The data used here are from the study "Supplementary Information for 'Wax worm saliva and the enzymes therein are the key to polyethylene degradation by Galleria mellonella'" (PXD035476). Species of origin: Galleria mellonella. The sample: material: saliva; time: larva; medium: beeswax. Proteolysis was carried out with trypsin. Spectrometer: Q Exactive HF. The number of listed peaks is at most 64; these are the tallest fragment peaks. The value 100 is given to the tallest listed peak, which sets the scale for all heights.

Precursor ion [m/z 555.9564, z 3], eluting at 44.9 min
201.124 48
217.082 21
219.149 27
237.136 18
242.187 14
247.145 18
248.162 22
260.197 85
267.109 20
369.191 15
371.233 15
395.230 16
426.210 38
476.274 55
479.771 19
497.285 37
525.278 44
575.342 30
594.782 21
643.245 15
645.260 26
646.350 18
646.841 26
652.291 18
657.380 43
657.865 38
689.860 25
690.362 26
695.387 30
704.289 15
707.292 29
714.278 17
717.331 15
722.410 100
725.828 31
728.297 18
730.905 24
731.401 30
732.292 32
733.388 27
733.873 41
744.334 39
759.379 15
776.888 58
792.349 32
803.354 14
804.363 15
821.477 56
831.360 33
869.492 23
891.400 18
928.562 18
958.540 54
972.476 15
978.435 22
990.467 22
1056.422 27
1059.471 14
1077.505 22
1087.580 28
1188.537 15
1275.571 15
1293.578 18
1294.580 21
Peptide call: ISSSGFEHVFVSELK
Confidence in the match: near certain
Runners-up: none in contention
Formula: C76H116N18O24
Theoretical neutral mass: 1664.8410 Da
Intensity explained: 34%
Bonds covered: 10 of 14
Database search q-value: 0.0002
Protein: Endoribonuclease CG2145 (LOC113518153, A0A6J1WT50)
Protein positions: 407-421
Taxon: Galleria mellonella
Order not shown by the fragments: S4-F6, S12-E13, L14-K15
Assigned peaks: 201.12 [b2]; 242.19 [y2-H2O]; 260.20 [y2]; 371.23 [y3-H2O]; 476.27 [y4]; 479.77 [y8^2+]; 575.34 [y5]; 689.86 [y12^2+]; 690.36 [y12^2+ iso1]; 722.41 [y6]; 776.89 [y14^2+]; 821.48 [y7]; 958.54 [y8]; 1087.58 [y9]